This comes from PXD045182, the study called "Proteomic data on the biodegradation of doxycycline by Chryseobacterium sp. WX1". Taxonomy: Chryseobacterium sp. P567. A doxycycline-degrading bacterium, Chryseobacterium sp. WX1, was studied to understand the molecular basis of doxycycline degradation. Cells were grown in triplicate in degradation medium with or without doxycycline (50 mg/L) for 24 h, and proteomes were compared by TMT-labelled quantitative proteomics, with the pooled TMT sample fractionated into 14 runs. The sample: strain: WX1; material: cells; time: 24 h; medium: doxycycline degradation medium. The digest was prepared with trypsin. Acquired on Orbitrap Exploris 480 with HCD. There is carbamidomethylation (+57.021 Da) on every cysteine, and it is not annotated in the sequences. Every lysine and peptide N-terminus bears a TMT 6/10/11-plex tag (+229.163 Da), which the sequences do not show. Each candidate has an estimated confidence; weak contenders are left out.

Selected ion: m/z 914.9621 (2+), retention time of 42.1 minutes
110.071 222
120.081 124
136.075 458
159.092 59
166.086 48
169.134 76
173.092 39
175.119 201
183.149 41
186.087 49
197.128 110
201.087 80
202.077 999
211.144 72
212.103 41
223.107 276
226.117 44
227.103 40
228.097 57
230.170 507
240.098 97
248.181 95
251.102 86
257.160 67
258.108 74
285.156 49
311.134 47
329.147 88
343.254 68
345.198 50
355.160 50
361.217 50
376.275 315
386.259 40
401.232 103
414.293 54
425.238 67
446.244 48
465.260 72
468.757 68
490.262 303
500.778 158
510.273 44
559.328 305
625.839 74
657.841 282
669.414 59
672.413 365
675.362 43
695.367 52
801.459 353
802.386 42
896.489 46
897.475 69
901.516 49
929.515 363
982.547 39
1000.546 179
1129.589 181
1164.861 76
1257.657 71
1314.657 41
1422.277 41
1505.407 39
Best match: DTLIEQAEQGVSYF
ID confidence: very strong, 99%
Other candidates: -
Precursor error: +0.2 ppm; Bonds covered: 12 of 13; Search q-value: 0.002; Specificity: one end was not made by the enzyme; Stretches of unproven order: V11-S12
Matched peaks: Imm-F at 120.081; Imm-Y at 136.075; y1 at 166.086; tag ion at 230.170; internal QGV at 285.156; y2 at 329.147; b1 at 345.198; b2 at 446.244; b3 at 559.328; b4 at 672.413; b5 at 801.459; a6 at 901.516; b6 at 929.515; b7-H2O at 982.547; b7 at 1000.546; b8 at 1129.589; b9 at 1257.657; b10 at 1314.657